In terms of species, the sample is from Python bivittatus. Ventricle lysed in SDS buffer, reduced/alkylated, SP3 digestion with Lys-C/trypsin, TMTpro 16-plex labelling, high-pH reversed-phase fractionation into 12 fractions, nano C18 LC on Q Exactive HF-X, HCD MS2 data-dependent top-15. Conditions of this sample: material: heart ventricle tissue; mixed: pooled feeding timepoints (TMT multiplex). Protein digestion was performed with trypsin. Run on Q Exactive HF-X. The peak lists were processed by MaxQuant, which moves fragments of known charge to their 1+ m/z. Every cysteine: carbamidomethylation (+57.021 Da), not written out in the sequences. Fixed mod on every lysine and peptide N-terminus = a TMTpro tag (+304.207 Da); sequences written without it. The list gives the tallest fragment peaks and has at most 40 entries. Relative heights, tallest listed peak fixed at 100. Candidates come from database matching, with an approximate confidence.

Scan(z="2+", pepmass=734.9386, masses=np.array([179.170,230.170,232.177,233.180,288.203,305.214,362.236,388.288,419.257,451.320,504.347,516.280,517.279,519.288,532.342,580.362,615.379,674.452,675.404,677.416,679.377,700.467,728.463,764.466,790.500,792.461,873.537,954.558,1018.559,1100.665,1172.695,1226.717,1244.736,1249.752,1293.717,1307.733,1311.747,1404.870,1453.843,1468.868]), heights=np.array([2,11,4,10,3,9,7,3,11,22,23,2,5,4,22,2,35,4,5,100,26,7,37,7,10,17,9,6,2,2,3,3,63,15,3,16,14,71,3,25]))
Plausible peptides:
- GGIM(ox)IPEK (prob. 0.99)
Molecular formula: C53[13C]14H115N11[15N]4O18S | Calculated mass: 1467.8616 Da | Precursor error: +0.7 ppm | Bond coverage: 7 of 7 | Source protein: 10 kDa heat shock protein, mitochondrial (HSPE1, A0A9F2R9J8) | Organism: Python bivittatus | Order not shown by the fragments: none
Interpreted peaks: y_3 (677.42); b_5-CH4SO (728.46); b_4-CH4SO (615.38); b_4 (679.38); p (1468.87); a_3 (504.35); y_1 (451.32); b_3 (532.34); b_5 (792.46); b_2 (419.26); y_4 (790.50); intact tag (305.21); y_5-CH4SO (873.54); a_5 (764.47); b_1 (362.24); b_7-CH4SO (954.56); y_2 (580.36); b_7 (1018.56)